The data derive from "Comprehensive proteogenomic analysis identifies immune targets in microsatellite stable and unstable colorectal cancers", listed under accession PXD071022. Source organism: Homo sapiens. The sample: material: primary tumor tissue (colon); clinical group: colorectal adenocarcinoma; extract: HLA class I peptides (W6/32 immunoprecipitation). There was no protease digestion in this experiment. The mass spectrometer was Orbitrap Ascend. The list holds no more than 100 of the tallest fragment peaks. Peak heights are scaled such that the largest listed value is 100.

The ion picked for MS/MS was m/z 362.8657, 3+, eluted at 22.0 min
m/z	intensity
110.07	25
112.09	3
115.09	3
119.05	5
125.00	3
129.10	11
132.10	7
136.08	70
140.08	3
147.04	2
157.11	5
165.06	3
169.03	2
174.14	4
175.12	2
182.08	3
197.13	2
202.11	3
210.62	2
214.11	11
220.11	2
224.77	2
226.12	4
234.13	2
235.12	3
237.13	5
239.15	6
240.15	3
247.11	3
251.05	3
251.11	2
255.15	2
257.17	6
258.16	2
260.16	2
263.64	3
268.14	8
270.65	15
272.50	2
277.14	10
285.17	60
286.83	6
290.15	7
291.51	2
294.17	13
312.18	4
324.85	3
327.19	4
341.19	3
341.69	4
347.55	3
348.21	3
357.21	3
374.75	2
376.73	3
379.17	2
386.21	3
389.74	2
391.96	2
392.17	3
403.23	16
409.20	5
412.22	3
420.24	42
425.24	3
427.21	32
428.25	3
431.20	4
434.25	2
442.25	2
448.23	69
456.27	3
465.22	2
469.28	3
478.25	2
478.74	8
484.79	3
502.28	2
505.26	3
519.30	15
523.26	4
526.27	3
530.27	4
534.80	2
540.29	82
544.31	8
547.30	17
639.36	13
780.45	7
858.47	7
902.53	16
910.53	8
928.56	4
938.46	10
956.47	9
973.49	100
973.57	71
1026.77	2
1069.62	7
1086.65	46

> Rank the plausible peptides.
RQYVHRDL - 99%

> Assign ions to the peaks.
132.10 y1, 403.23 y3, 540.29 y4, 270.65 y4(2+), 639.36 y5, 285.17 b2, 448.23 b3, 547.30 b4, 478.25 b7(2+), 386.21 y3-NH3, 523.26 y4-NH3, 268.14 b2-NH3, 431.20 b3-NH3, 530.27 b4-NH3, 412.22 b6-NH3(2+), 938.46 b7-NH3, 257.17 a2, 420.24 a3, 519.30 a4, 237.13 internal VH, 294.17 internal HR, 409.20 internal HRD, 110.07 imm H, 112.09 imm R-NH3, 136.08 imm Y

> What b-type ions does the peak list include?
b2, b3, b4 and b7.

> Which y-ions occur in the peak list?
y1, y3, y4 and y5.